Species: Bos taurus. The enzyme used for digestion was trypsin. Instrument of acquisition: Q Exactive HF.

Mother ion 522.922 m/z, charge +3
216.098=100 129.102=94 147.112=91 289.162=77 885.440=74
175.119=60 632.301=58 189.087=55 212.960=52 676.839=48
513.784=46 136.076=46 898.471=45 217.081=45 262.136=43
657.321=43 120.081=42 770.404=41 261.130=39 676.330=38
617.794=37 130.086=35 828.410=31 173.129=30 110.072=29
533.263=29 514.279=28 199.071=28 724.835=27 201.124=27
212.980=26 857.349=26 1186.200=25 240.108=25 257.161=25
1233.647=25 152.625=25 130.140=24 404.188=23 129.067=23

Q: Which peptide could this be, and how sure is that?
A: TNVETHGPVVEDNR (confidence 99%)

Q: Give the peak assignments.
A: 175.119: y1; 289.162: y2; 404.188: y3; 632.301: y5; 885.440: y8; 676.330: y12++; 216.098: b2; 617.794: y11-H2O++; 724.835: y13-NH3++; 199.071: b2-NH3; 110.072: imm H

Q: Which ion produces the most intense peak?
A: Assignment for m/z 216.098: b2, i.e. the first 2 residues (TN), charge 1+.

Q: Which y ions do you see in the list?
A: y1, y2, y3, y5, y8 and y12.

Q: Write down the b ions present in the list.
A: b2.

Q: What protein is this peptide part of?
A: von Willebrand factor A domain-containing protein 5A (VWA5A, F1N0E6), residues 666 to 679.